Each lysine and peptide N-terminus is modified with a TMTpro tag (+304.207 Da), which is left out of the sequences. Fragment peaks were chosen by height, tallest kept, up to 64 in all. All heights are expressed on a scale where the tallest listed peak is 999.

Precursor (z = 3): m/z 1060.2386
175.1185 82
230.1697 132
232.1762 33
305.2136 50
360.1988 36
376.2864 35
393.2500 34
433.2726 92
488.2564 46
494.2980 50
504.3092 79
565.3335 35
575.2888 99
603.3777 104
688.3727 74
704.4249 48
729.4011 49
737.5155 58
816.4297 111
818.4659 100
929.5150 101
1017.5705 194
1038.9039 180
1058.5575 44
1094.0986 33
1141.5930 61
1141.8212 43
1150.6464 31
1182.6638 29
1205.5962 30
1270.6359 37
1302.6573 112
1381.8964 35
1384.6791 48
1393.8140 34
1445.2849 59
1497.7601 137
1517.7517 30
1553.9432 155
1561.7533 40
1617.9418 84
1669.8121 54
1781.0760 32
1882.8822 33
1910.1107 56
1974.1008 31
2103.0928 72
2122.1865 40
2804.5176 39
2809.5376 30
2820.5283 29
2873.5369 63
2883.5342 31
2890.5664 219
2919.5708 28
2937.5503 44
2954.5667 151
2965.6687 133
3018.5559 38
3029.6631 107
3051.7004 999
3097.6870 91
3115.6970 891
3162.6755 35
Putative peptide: KKM(ox)EGDLNEM(ox)EIQLSQANR, confident
PTMs: oxidation on M3 and oxidation on M10; Chemical formula: C115[13C]21H231N31[15N]6O44S2; Theoretical neutral mass: 3177.6944 Da; Precursor mass error: -0.1 ppm; Matched intensity: 33%; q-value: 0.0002; Neutral mass: 3177.694 Da; Residues the ladder does not order: K2-D6, L7-E9
Peak identities:
175.1185 82 y1
230.1697 132 unknown
232.1762 33 unknown
305.2136 50 cleaved tag
360.1988 36 y3
376.2864 35 unknown
393.2500 34 unknown
433.2726 92 unknown
488.2564 46 y4
494.2980 50 unknown
504.3092 79 unknown
565.3335 35 unknown
575.2888 99 y5
603.3777 104 unknown
688.3727 74 y6
704.4249 48 unknown
729.4011 49 unknown
737.5155 58 b1
816.4297 111 y7
818.4659 100 unknown
929.5150 101 y8
1017.5705 194 unknown
1038.9039 180 parent-CH4SO+++
1058.5575 44 y9
1094.0986 33 unknown
1141.5930 61 y10-CH4SO
1141.8212 43 a2
1150.6464 31 unknown
1182.6638 29 unknown
1205.5962 30 y10
1270.6359 37 y11-CH4SO
1302.6573 112 unknown
1381.8964 35 b4-CH4SO
1384.6791 48 y12-CH4SO
1393.8140 34 unknown
1445.2849 59 unknown
1497.7601 137 y13-CH4SO
1517.7517 30 unknown
1553.9432 155 b6-CH4SO
1561.7533 40 y13
1617.9418 84 b6
1669.8121 54 y15-CH4SO
1781.0760 32 b8-CH4SO
1882.8822 33 unknown
1910.1107 56 b9-CH4SO
1974.1008 31 b9
2103.0928 72 unknown
2122.1865 40 unknown
2804.5176 39 unknown
2809.5376 30 unknown
2820.5283 29 unknown
2873.5369 63 b17-NH3
2883.5342 31 unknown
2890.5664 219 b17
2919.5708 28 unknown
2937.5503 44 unknown
2954.5667 151 unknown
2965.6687 133 unknown
3018.5559 38 unknown
3029.6631 107 unknown
3051.7004 999 unknown
3097.6870 91 unknown
3115.6970 891 unknown
3162.6755 35 unknown

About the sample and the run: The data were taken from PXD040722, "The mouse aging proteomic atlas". The sample originates from Mus musculus. enzyme=trypsin. MS instrument: Orbitrap Fusion Lumos.